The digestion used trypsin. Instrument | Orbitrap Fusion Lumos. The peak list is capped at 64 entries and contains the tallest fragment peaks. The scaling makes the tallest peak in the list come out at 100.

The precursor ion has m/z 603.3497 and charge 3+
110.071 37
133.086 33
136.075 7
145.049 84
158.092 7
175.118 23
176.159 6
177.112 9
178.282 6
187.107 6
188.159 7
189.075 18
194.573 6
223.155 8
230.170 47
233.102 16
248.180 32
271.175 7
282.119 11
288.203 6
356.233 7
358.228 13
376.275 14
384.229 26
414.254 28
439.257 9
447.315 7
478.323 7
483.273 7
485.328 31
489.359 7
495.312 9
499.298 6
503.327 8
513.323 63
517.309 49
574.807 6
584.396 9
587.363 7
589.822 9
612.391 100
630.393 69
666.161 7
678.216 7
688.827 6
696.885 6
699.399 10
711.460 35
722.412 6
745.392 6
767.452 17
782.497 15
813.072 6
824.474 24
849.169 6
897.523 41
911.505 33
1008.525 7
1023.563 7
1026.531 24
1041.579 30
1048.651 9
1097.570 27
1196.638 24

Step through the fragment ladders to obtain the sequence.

For precursor m/z 603.3497 and charge 3+: neutral mass 1807.027 Da.

In the y series, reading runs from the C-terminus and begins at water plus a proton (19.018):
y1 175.118: +156.100 = R
y2 288.203: +113.085 = L/I
y4 517.309: +229.106 = possibly Q + T (order not shown)
y5 630.393: +113.084 = L/I
y6 767.452: +137.059 = H
y7 824.474: +57.022 = G
y8 911.505: +87.031 = S
y9 1026.531: +115.026 = D
y10 1097.570: +71.039 = A
y11 1196.638: +99.068 = V
Last y ion to whole peptide (MH+): 611.40 = unidentified residues

Here is the b series, read from the N-terminus and starting from a proton (1.007):
b2 414.254: +413.247 = possibly P + S, after taking off the terminal +229.16 (order not shown)
b3 513.323: +99.069 = V
b4 612.391: +99.068 = V
b5 711.460: +99.069 = V
b6 782.497: +71.037 = A
b7 897.523: +115.026 = D
b9 1041.579: +144.056 = possibly G + S (order not shown)

Combined: <gap 413.247>VVVADSGHL<gap 229.106>LR. These steps give only the mass of each gap. Read L as L or I.

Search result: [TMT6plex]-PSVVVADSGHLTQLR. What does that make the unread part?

[TMT6plex]-PS accounts for the 413.247 gap (calc. 413.248).
TQ accounts for the 229.106 gap (calc. 229.106).
Its calculated mass is 1807.015 Da, and the precursor gives 1807.027.

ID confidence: 90%
Labelled peaks: 612.391 b4, 630.393 y5, 513.323 b3, 517.309 y4, 230.170 whole tag, 897.523 b7, 110.071 imm H, 711.460 b5, 911.505 y8, 485.328 a3, 1041.579 b9, 414.254 b2, 1097.570 y10, 384.229 y6^2+, 1196.638 y11, 824.474 y7, 1026.531 y9, 175.118 y1, 767.452 y6, 782.497 b6, 282.119 internal-SGH, 495.312 b3-H2O, 584.396 a4, 589.822 b10^2+, 271.175 y2-NH3, 1023.563 b9-H2O, 1008.525 y9-H2O, 158.092 y1-NH3, 288.203 y2, 499.298 y4-H2O, 696.885 b12^2+, 187.107 internal-SV